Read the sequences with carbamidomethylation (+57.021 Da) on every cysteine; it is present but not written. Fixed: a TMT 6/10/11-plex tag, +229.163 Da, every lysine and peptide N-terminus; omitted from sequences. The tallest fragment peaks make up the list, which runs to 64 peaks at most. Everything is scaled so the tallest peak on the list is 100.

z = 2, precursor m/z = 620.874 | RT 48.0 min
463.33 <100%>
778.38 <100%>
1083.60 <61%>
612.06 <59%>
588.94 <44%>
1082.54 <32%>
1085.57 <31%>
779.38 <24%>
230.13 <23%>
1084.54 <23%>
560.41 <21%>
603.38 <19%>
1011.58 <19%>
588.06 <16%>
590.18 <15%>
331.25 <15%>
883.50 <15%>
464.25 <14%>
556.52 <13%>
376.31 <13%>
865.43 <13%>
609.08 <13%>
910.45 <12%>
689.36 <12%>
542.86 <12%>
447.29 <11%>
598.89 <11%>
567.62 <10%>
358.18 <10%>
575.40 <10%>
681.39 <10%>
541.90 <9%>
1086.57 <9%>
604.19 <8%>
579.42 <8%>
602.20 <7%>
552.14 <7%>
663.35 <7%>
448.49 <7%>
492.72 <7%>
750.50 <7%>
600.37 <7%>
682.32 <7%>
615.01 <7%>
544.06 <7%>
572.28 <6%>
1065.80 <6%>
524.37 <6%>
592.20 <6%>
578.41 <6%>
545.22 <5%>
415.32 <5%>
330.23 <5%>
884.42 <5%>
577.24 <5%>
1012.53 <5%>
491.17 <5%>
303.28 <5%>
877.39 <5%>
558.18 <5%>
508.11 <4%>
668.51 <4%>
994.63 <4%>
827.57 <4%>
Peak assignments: parent-18^2 = 612.06 | y3 = 560.41 | y6 = 883.50 | y1 = 376.31 | b6 = 865.43 | y4 = 689.36 | y2 = 447.29 | b1 = 358.18 | b4 = 681.39 | b4-18 = 663.35 | a3 = 524.37 | b2 = 415.32 | a1 = 330.23 | y6 isotope = 884.42
Putative IDs: {"QGHELAK": 0.90}
Modifications: only the fixed ones; Theoretical neutral mass: 1239.7341 Da; Cleavages seen: 6 of 6; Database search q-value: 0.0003; Residues the ladder does not order: none

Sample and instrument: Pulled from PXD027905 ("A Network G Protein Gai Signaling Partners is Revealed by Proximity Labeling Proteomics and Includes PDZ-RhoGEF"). Organism: Homo sapiens. Protein digestion was performed with trypsin. Peptides were fragmented with CID and the spectra were recorded on Orbitrap Fusion. Fragment m/z values are accurate only to about 0.5.